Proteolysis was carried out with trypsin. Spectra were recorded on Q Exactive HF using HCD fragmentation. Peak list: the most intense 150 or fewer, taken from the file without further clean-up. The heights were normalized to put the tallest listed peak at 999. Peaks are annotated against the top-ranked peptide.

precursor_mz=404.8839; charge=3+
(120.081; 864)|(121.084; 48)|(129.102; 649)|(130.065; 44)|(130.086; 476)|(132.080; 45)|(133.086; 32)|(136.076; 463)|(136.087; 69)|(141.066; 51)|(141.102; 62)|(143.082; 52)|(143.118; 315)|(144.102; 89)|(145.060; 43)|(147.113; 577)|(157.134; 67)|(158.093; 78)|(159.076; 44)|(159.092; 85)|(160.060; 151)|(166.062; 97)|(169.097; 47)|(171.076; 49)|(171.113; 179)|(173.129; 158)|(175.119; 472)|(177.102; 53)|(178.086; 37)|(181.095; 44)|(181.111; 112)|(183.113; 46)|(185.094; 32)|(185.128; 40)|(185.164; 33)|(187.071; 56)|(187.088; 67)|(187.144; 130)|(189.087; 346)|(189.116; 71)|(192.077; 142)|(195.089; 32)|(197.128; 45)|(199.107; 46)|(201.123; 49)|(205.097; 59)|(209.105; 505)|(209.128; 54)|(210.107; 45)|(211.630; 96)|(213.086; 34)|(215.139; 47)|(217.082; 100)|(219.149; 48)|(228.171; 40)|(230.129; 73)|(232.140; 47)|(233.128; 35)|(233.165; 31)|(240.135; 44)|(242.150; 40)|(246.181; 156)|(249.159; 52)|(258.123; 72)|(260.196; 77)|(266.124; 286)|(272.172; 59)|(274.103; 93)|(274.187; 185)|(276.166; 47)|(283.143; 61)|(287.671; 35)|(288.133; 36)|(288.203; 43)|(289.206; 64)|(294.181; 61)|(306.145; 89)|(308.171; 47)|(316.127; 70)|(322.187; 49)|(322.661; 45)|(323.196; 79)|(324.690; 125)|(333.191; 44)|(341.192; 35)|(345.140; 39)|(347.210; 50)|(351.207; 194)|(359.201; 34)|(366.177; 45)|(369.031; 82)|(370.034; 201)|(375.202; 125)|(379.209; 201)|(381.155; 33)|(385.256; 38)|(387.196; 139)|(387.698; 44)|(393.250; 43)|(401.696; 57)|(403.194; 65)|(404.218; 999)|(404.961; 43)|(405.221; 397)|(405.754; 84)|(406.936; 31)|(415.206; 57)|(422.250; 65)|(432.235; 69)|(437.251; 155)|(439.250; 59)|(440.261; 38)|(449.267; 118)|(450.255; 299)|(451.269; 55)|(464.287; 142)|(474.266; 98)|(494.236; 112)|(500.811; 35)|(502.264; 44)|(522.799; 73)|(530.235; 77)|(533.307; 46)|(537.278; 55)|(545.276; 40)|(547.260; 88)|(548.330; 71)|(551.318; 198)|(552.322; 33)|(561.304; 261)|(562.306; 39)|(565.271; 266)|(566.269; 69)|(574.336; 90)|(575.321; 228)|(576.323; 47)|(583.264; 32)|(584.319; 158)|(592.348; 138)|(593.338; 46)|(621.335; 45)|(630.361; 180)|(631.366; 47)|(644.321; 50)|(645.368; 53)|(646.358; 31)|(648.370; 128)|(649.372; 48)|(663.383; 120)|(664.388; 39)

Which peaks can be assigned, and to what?
- imm(F), 120.081
- y1-18, 129.102
- y1, 147.113
- b2, 209.105
- y1-17, 130.086
- b5, 450.255
- b3, 266.124
- b6, 565.271
- b4, 379.209
- y5, 551.318
- y6-18, 630.361
- y2, 246.181
- y6, 648.370
- y6^2+, 324.690
- a2, 181.111
- y9^2+, 474.266
- int TGF, 306.145
- b6-18, 547.260
- b5-18, 432.235
- b6 iso1, 566.269
- a5, 422.250
- int PTGF, 403.194
- b6^2+, 283.143
- b9-18^2+, 401.696
- a6, 537.278
- b7-18, 644.321
- imm(F) iso1, 121.084
- y6 iso1, 649.372
- y5^2+, 276.166
- int HGL, 308.171
- y6-18 iso1, 631.366
- y5-18, 533.307
- b2 iso1, 210.107
- y3^2+, 197.128
- b7-18^2+, 322.661
- int PTGFV, 502.264
- y3, 393.250
- int GLA, 242.150
- y2-18, 228.171
- int TGF-18, 288.133
- y5 iso1, 552.322

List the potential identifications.
AHGLADPTGFVK, near certain

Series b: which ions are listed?
b2, b3, b4, b5 and b6.

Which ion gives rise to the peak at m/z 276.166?
Ion y5^2+ is the peak at m/z 276.166: the last 5 residues (TGFVK), charge 2+.

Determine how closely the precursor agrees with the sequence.
Compared with the calculated m/z (404.8839), the error amounts to 0.0 ppm.